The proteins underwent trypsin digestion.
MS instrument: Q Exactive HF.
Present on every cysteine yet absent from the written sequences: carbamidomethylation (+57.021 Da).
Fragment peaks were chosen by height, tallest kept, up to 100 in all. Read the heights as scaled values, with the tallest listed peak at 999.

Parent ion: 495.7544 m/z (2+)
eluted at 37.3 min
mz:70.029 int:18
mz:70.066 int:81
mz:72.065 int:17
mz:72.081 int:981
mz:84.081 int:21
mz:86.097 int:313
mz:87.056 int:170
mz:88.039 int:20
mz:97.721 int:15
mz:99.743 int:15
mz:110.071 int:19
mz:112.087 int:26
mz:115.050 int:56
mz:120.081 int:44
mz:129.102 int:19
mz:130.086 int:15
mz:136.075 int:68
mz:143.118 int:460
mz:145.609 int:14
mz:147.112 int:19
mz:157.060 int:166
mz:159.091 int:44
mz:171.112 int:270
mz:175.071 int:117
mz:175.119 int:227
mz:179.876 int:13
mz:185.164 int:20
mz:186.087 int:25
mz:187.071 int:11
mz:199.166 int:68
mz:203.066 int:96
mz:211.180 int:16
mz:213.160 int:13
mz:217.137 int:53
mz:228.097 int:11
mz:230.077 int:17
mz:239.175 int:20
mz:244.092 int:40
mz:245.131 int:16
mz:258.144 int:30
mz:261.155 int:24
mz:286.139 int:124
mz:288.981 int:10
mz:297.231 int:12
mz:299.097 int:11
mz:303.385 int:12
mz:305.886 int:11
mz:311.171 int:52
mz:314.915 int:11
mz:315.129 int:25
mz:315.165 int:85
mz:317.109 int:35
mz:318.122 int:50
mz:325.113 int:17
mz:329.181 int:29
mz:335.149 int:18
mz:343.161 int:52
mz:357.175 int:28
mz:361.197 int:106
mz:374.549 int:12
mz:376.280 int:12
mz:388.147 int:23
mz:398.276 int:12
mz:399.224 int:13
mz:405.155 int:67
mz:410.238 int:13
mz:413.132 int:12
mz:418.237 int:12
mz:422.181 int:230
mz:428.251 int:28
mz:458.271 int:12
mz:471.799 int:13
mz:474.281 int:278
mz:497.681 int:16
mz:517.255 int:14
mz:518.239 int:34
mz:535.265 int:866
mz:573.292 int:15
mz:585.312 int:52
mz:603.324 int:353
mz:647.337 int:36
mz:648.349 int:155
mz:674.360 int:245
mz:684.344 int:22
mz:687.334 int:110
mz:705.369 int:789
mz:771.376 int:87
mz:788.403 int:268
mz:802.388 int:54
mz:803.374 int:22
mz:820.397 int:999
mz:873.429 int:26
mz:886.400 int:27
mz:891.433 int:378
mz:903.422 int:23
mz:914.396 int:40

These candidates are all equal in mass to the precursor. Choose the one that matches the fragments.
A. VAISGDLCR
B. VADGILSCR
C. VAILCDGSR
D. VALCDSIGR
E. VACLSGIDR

VADGILSCR, listed as B.

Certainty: near certain
Matched peaks: V immonium (72.081), L/I immonium (86.097), D immonium (88.039), R-NH3 immonium (112.087), a2 (143.118), b2 (171.112), y1 (175.119), int(AD) (187.071), int(ADG) (244.092), a3 (258.144), b3 (286.139), a4 (315.165), y2-NH3 (318.122), y2 (335.149), b4 (343.161), int(ADGI) (357.175), int(DGIL) (399.224), y3-NH3 (405.155), y3 (422.181), y4-H2O (517.255), y4-NH3 (518.239), y4 (535.265), y5 (648.349), y6 (705.369), y7-H2O (802.388), y7-NH3 (803.374), y7 (820.397), y8-H2O (873.429), y8 (891.433)
Probable second peptide in the scan: SDNAEIWR [z=2] - b2 (203.066), b3 (317.109), y2 (361.197), b4 (388.147), y3 (474.281), y4 (603.324), y5 (674.360), y6 (788.403)